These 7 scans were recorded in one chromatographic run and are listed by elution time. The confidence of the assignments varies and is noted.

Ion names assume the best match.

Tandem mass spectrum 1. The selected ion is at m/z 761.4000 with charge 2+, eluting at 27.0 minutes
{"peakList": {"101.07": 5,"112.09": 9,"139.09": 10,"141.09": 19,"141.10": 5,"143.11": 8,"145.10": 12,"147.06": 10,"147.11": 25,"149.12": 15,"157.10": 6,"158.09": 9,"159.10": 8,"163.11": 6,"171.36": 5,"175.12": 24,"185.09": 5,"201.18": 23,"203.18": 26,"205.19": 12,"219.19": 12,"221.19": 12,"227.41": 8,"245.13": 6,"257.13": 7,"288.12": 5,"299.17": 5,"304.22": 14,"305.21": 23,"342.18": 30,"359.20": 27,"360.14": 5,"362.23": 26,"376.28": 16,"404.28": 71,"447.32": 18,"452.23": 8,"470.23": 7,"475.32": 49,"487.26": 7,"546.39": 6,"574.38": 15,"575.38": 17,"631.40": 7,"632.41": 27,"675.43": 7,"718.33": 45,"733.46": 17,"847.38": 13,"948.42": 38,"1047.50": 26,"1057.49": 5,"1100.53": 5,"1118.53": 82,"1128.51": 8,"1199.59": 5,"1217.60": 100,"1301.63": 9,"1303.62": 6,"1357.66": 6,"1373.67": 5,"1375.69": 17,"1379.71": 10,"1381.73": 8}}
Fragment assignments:
ion	m/z
y1 +R	175.12
y3 +PS	359.20
y4 +Q	487.26
y6 +GC(pam)	718.33
y7 +E	847.38
y8 +T	948.42
y9 +V	1047.50
y10 +A	1118.53
b1 +(itraq8)-V	404.28
b2 +A	475.32
b3 +V	574.38
b4 +T	675.43
y1-NH3	158.09
y2-NH3	245.13
y3-NH3	342.18
y4-NH3	470.23
y10-H2O	1100.53
a1	376.28
a2	447.32
a3	546.39
internal PS-CO	157.10
internal PS	185.09
internal TEG	288.12
imm(Q)	101.07
imm(R-NH3)	112.09
Best hit: (itraq8)-VAVTEGC(pam)QPSR [0.75]

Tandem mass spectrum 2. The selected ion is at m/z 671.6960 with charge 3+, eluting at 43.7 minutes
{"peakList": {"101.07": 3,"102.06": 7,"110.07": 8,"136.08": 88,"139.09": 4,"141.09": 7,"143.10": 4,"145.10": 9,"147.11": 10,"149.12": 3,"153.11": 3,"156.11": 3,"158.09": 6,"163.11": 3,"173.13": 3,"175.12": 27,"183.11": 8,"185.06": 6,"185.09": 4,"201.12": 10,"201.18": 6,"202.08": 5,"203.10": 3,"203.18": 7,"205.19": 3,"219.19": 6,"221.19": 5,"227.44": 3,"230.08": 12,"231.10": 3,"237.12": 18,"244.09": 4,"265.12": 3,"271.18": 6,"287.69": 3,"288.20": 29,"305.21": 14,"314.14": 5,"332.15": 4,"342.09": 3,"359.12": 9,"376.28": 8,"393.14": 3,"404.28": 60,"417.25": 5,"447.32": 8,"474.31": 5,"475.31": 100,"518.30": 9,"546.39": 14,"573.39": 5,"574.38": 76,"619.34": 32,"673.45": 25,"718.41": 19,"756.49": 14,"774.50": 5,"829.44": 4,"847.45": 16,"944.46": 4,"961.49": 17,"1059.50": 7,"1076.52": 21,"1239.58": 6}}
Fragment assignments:
ion	m/z
y1 +R	175.12
y2 +I	288.20
y3 +E	417.25
y4 +T	518.30
y5 +T	619.34
y6 +V	718.41
y7 +E	847.45
y8 +N	961.49
y9 +N(deam)	1076.52
y10 +Y	1239.58
b1 +(itraq8)-V	404.28
b2 +A	475.31
b3 +V	574.38
b4 +V	673.45
b5 +T	774.50
y1-NH3	158.09
y2-NH3	271.18
y7-H2O	829.44
y8-NH3	944.46
y9-NH3	1059.50
b5-H2O	756.49
a1	376.28
a2	447.32
a3	546.39
internal VT-CO	173.13
internal VT-H2O	183.11
internal TT-H2O	185.09
internal VT	201.12
internal N(deam)N-CO	202.08
internal TT	203.10
internal N(deam)N	230.08
internal TE	231.10
internal TY-CO	237.12
internal NE	244.09
internal TY	265.12
internal TTE-H2O	314.14
internal TTE	332.15
internal N(deam)NE	359.12
internal YN(deam)N	393.14
imm(E)	102.06
imm(Y)	136.08
Best hit: (itraq8)-VAVVTYN(deam)NEVTTEIR [0.98]
Formula: C81[13C]7H145N22[15N]O30 | Backbone bonds with an ion: 14 of 14 | Order not fixed by the main ion series: none

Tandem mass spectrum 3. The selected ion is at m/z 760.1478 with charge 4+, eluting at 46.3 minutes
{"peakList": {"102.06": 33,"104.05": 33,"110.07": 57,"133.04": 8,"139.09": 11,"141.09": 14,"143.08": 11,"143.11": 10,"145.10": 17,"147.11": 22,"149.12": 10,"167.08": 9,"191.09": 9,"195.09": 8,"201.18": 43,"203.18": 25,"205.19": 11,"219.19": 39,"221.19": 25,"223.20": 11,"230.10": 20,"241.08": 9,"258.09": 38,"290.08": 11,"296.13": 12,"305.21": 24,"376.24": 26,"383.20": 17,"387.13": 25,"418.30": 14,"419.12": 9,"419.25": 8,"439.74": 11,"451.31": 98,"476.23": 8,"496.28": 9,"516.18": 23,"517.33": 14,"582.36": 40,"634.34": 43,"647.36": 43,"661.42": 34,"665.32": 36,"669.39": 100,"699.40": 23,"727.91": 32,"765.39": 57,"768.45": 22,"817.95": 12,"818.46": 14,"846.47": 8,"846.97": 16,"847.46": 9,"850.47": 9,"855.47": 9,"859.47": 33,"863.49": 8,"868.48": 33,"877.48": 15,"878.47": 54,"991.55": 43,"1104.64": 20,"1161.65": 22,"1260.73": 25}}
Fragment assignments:
ion	m/z
y1 +K(itraq8)	451.31
y2 +M	582.36
y3 +S	669.39
y4 +V	768.45
b1 +(itraq8)-A	376.24
b4 +GSN	634.34
b5 +M	765.39
b6 +L	878.47
b7 +L	991.55
b8 +I	1104.64
b9 +G	1161.65
b10 +V	1260.73
b11²⁺ +H	699.40
b12²⁺ +G	727.91
b15²⁺ +PTT	877.48
b14-H2O²⁺	817.95
b14-NH3²⁺	818.46
b15-H2O²⁺	868.48
internal HG	195.09
internal PC(cam)	258.09
internal C(cam)E	290.08
internal PC(cam)E	387.13
internal C(cam)EE	419.12
imm(E)	102.06
imm(M)	104.05
imm(H)	110.07
imm(C(cam))	133.04
whole tag	305.21
Best hit: (itraq8)-AGSNMLLIGVHGPTTPC(cam)EEVSMK(itraq8) isolated at M+1 [0.99]
Formula: C116[13C]14H218N34[15N]2O40S3 | Backbone bonds with an ion: 15 of 22 | Order not fixed by the main ion series: G2-N4, P13-T15, P16-E19

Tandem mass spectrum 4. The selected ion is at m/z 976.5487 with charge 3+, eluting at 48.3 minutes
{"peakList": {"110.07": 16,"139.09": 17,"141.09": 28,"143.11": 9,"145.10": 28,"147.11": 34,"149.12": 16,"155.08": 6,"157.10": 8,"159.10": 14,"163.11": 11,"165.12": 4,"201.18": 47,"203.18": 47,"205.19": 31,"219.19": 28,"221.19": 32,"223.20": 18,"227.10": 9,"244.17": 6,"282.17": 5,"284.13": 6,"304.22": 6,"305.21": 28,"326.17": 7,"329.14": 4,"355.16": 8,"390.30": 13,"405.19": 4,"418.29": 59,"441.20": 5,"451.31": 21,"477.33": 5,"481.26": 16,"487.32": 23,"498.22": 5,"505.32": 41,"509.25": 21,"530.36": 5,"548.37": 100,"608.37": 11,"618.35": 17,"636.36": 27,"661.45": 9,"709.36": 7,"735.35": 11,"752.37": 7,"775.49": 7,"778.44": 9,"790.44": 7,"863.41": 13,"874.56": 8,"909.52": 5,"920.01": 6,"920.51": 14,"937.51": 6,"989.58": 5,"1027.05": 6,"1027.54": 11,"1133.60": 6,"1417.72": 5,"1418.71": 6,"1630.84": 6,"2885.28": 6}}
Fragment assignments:
ion	m/z
y1 +K(itraq8)	451.31
y2 +P	548.37
y3 +L	661.45
y4 +N	775.49
y5 +V	874.56
y6 +D	989.58
b1 +(itraq8)-I	418.29
b2 +S	505.32
b3 +M	636.36
b5 +PG	790.44
b6 +F	937.51
b9²⁺ +K(itraq8)GE	778.44
b12²⁺ +GPE	920.01
b14²⁺ +VD	1027.05
b16²⁺ +VN	1133.60
y2-H2O	530.36
b2-H2O	487.32
b3-H2O	618.35
a1	390.30
a2	477.33
a3	608.37
a6	909.52
internal DVN	329.14
internal PEVD	441.20
internal PGFK(itraq8)GE	920.51
b14²⁺+i	1027.54
Best hit: (itraq8)-ISMPGFK(itraq8)GEGPEVDVNLPK(itraq8) isolated at M+1 [0.99]
Formula: C111[13C]21H216N31[15N]3O37S | Backbone bonds with an ion: 13 of 18 | Order not fixed by the main ion series: P4-G5, K7-E9, G10-E12

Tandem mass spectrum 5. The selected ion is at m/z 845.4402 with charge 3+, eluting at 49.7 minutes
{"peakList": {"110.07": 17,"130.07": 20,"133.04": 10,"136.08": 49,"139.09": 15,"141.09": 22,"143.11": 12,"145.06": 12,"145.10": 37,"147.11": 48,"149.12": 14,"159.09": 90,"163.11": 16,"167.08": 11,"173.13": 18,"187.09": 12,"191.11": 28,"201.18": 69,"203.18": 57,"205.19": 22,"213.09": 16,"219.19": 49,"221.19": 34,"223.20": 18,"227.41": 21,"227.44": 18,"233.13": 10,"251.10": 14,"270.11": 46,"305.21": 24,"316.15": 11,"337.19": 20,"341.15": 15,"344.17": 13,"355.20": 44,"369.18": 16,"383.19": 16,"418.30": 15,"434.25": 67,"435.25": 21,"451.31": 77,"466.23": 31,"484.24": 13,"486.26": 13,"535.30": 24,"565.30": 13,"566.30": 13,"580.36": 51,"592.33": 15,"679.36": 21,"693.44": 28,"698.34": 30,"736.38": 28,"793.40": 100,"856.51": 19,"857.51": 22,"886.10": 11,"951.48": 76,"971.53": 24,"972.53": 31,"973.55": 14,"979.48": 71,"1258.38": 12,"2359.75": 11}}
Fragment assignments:
ion	m/z
y1 +K(itraq8)	451.31
y2 +E	580.36
y3 +L	693.44
y4 +Y	856.51
y5 +D	971.53
y5²⁺	486.26
b1 +(itraq8)-E	434.25
b2 +T	535.30
b3 +G	592.33
b4 +S	679.36
b5 +G	736.38
b6 +G	793.40
b7 +W	979.48
a7	951.48
internal PN(deam)G	270.11
internal TVD	316.15
internal PN(deam)GL	383.19
internal PN(deam)GLT	484.24
imm(Y)	136.08
imm(W)	159.09
y4+i	857.51
y5+i	972.53
Best hit: (itraq8)-ETGSGGWPN(deam)GLTVDYLEK(itraq8) isolated at M+2 [0.85]
Formula: C99[13C]14H174N26[15N]2O37 | Backbone bonds with an ion: 12 of 17 | Order not fixed by the main ion series: P8-V13

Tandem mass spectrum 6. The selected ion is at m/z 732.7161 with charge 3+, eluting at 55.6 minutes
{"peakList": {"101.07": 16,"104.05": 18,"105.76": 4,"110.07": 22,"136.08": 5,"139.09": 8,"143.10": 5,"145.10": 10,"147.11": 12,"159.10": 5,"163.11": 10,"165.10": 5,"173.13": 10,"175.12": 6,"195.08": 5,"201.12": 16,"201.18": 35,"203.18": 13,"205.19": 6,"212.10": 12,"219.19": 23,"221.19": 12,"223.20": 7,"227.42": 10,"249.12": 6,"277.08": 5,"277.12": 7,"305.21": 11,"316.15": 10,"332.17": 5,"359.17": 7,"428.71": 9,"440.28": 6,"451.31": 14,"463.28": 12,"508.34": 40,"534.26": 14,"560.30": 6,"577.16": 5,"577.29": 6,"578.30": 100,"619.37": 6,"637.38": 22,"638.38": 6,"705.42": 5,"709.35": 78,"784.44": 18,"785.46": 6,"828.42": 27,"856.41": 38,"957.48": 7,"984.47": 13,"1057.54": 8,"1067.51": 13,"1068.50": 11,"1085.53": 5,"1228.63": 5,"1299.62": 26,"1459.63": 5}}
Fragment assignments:
ion	m/z
y1 +K(itraq8)	451.31
y2 +G	508.34
y3 +E	637.38
y4 +F	784.44
b2 +(itraq8)-TD(cam)	578.30
b3 +M	709.35
b4 +F	856.41
b5 +Q	984.47
b6 +T	1085.53
b8 +VD	1299.62
y3-H2O	619.37
b2-H2O	560.30
b6-H2O	1067.51
b6-NH3	1068.50
a4	828.42
internal TV-CO	173.13
internal TV	201.12
internal FE-CO	249.12
internal FE	277.12
internal TVD	316.15
imm(Q)	101.07
imm(M)	104.05
whole tag	305.21
Best hit: (itraq8)-TD(cam)MFQTVDLFEGK(itraq8) [0.55]

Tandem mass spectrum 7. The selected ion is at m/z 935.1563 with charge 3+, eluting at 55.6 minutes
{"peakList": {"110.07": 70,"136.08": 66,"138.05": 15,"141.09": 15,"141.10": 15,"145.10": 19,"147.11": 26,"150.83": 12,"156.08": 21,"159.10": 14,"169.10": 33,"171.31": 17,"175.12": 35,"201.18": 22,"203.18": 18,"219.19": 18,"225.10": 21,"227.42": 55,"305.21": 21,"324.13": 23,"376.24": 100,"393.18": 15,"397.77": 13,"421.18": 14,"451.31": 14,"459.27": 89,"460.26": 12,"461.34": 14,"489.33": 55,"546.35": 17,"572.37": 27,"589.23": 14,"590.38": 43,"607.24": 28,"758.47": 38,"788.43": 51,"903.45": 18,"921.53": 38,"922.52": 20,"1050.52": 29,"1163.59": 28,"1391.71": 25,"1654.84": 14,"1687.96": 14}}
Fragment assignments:
ion	m/z
y1 +R	175.12
y4 +GNL	459.27
y7 +ITD	788.43
y8 +D	903.45
y9 +F	1050.52
y10 +I	1163.59
y12 +DI	1391.71
b1 +(itraq8)-A	376.24
b2 +I	489.33
b3 +T	590.38
b5 +PA	758.47
b6 +Y	921.53
b3-H2O	572.37
a2	461.34
internal PA	169.10
internal PAN(deam)H	421.18
imm(H)	110.07
imm(Y)	136.08
Best hit: (itraq8)-AITPAYPAN(deam)HADIIFDITDGNLR [0.55] / (itraq8)-AITPAYPANHADIIFDITDGNLR isolated at M+1 [0.35]

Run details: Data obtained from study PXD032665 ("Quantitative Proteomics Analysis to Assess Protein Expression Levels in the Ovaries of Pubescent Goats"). Organism of origin: Capra hircus. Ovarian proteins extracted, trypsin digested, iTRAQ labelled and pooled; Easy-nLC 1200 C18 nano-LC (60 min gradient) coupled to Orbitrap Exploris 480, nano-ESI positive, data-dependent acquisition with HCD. Sample details: strain: Anhui white goat; material: ovary; itraq mix: prepubertal and pubertal ovaries. Peptides were generated by digestion with trypsin.